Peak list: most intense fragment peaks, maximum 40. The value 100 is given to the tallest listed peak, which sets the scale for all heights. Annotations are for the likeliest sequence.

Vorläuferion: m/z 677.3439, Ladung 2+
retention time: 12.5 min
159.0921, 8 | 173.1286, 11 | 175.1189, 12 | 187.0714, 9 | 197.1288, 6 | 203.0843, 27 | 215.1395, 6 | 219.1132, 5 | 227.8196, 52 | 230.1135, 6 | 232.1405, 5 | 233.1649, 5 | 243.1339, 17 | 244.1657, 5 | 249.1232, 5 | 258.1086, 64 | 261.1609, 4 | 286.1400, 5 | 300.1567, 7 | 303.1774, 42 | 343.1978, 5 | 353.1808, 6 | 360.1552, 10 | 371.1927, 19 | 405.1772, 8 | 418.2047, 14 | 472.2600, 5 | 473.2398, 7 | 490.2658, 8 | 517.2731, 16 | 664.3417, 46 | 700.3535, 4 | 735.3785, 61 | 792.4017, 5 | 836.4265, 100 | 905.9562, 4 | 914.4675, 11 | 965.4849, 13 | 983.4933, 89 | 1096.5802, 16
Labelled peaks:
175.1189,y1+
187.0714,internal-GE
215.1395,internal-EL-CO
219.1132,internal-AF
230.1135,a3+
232.1405,y2+
233.1649,internal-LF-CO
243.1339,internal-EL
249.1232,internal-FT
258.1086,b3+
261.1609,internal-LF
286.1400,internal-VDA
300.1567,internal-GEL
303.1774,y3+
343.1978,a4+
353.1808,b4-H2O+
371.1927,b4+
418.2047,y4+
517.2731,y5+
664.3417,y6+
735.3785,y7+
836.4265,y8+
965.4849,y9-H2O+
983.4933,y9+
1096.5802,y10+
Peptide candidates:
1. AGELFTAFVDAGR 99%
PTMs: none; Molecular formula: C61H92N16O19; Precursor mass error: +0.6 ppm; Explained intensity: 77%; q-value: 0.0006; Order taken from the database: A1-E3

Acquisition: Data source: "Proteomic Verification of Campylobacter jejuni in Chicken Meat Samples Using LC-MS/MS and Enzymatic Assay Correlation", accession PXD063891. Recorded for this sample: material: bacterial colonies isolated from retail chicken meat; medium: selective agar, microaerobic, 37 °C; extract: whole-cell lysate, in-gel trypsin digest. The enzyme used for digestion was trypsin. Mass spectrometer used: Orbitrap Exploris 240.